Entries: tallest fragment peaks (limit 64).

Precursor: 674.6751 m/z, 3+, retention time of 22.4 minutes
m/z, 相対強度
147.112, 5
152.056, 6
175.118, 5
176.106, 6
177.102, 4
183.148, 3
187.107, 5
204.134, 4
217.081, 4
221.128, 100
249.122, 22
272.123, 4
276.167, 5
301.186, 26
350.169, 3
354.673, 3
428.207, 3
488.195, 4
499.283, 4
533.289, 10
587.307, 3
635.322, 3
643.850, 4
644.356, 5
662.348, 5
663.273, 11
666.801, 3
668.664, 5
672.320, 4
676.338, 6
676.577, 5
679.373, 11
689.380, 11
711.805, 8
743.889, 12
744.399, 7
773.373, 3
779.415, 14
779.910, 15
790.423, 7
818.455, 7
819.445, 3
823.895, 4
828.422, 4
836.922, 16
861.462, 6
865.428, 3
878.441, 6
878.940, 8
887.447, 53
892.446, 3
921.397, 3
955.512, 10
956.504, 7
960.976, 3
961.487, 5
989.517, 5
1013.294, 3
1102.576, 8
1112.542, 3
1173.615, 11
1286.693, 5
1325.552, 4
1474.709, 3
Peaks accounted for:
- y1, 147.112
- y2-NH3, 187.107
- y2, 204.134
- int. TD, 217.081
- a2, 221.128
- b2, 249.122
- int. AEA, 272.123
- y3, 301.186
- b3, 350.169
- y5, 499.283
- y10^2, 587.307
- y11^2, 643.850
- y11^2 iso1, 644.356
- y6, 662.348
- parent-H2O^3, 668.664
- b12-NH3^2, 672.320
- y12^2, 679.373
- y13^2, 743.889
- y14^2, 779.415
- y14^2 iso1, 779.910
- y7, 818.455
- y15^2, 836.922
- y16-H2O^2, 878.441
- y16-NH3^2, 878.940
- y16^2, 887.447
- y8, 955.512
- y17^2, 960.976
- y9, 1102.576
- y10, 1173.615
- y11, 1286.693
Plausible peptides:
  TFTDAEALAFHRYPTPGK: 99%
Molecular formula: C93H136N24O27
Calculated monoisotopic mass: 2021.0007 Da
Error: +1.4 ppm
Backbone bonds with an ion: 16 of 17
From protein: NADP-dependent malic enzyme (CCNA_03663, A0A0H3CFK2)
Position in protein: 13-30
Species: Caulobacter vibrioides
Residues whose order the peaks leave open: P14-T15

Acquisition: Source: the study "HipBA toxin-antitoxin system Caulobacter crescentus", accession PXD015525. Derived from Caulobacter vibrioides NA1000. Sample details: strain: NA1000; material: cells; genotype: wild type; time: exponential phase; medium: PYE; extract: SCX fraction, IMAC phosphopeptide enrichment. Enzymatic digestion was performed using trypsin. Fragmentation was carried out by HCD, with Q Exactive as the instrument.